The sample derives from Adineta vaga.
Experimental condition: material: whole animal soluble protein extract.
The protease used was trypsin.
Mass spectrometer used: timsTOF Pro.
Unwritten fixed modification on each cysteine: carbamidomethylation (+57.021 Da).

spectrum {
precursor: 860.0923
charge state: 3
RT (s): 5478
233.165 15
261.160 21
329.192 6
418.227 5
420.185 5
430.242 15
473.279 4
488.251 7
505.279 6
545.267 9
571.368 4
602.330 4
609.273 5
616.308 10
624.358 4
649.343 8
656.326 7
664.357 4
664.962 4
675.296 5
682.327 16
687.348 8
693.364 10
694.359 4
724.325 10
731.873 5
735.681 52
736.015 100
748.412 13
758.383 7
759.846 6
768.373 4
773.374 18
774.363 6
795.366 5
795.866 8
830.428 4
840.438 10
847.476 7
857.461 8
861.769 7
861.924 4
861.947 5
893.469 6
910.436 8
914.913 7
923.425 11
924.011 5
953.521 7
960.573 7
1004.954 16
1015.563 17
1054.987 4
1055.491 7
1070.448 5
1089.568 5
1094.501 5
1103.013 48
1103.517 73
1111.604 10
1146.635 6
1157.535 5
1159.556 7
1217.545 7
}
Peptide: FLLPVYQQAAVMFCDLHDTPGR - high, 99%
Mods: only the fixed ones; Elemental formula: C117H176N30O32S2; Error: +1.6 ppm; Intensity explained: 68%; Bond coverage: 13 of 21; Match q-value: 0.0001; Order not shown by the fragments: F1-L2, P4-V5, V11-M12, F13-C14, D15-L16, P20-R22
Peak assignments:
a(2) 233.165
b(2) 261.160
y(3) 329.192
int. YQQ 420.185
y(4) 430.242
int. LPVY 473.279
int. PVYQ 488.251
y(5) 545.267
y(10)++ 609.273
int. PVYQQ 616.308
y(6) 682.327
int. PVYQQA 687.348
y(12)++ 724.325
y(19)+++ 735.681
y(19)+++ isotope 736.015
y(13)++ 759.846
y(20)+++ 773.374
y(14)++ 795.366
y(14)++ isotope 795.866
y(8) 910.436
y(16)-NH3++ 914.913
y(16)++ 923.425
y(17)++ 1004.954
y(19)-NH3++ 1094.501
y(19)++ 1103.013
y(19)++ isotope 1103.517
y(20)++ 1159.556
y(10) 1217.545